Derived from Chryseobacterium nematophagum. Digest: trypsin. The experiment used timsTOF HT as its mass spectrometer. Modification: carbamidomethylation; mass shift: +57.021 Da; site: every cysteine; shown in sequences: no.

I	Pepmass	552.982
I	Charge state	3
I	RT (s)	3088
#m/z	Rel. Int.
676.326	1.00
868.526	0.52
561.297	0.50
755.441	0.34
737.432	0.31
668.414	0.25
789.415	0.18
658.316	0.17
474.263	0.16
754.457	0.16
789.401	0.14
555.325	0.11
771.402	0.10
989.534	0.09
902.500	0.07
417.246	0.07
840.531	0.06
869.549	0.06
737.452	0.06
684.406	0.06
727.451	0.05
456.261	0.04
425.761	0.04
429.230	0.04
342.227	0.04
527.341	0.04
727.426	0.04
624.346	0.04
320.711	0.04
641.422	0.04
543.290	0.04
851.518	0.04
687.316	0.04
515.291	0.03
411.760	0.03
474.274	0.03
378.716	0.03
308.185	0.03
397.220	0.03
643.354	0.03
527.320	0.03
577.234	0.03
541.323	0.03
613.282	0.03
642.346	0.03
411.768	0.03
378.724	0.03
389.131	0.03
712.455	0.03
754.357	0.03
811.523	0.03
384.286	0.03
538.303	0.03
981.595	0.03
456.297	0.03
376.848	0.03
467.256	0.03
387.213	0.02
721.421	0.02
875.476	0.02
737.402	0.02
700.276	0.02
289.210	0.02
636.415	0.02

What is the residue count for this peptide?
15 residues.

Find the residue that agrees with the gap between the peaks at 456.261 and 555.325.
With a residue mass of 99.068, valine (V) matches the gap of 99.064.

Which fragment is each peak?
* 417.246 = y_3 +ELR
* 474.263 = y_4 +G
* 561.297 = y_5 +S
* 676.326 = y_6 +D
* 789.415 = y_7 +L
* 902.500 = y_8 +L
* 989.534 = y_9 +S
* 456.261 = b_4
* 555.325 = b_5 +V
* 668.414 = b_6 +I
* 755.441 = b_7 +S
* 868.526 = b_8 +L
* 981.595 = b_9 +L
* 543.290 = y_5-H2O
* 658.316 = y_6-H2O
* 771.402 = y_7-H2O
* 538.303 = b_5-NH3
* 737.432 = b_7-H2O
* 425.761 = b_8-H2O++
* 727.451 = a_7
* 840.531 = a_8
* 389.131 = int(DSGE)

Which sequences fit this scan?
AIRDVISLLDSGELR
Est. probability: 0.99

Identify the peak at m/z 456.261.
Ion: b_4. m/z: 456.261. Corresponds to the first 4 residues (AIRD), charge 1+.

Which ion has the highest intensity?
The ion y_6 gives the peak at m/z 676.326; it corresponds to the last 6 residues (DSGELR), charge 1+.

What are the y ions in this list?
y3, y4, y5, y6, y7, y8 and y9.

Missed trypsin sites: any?
1, namely after R3.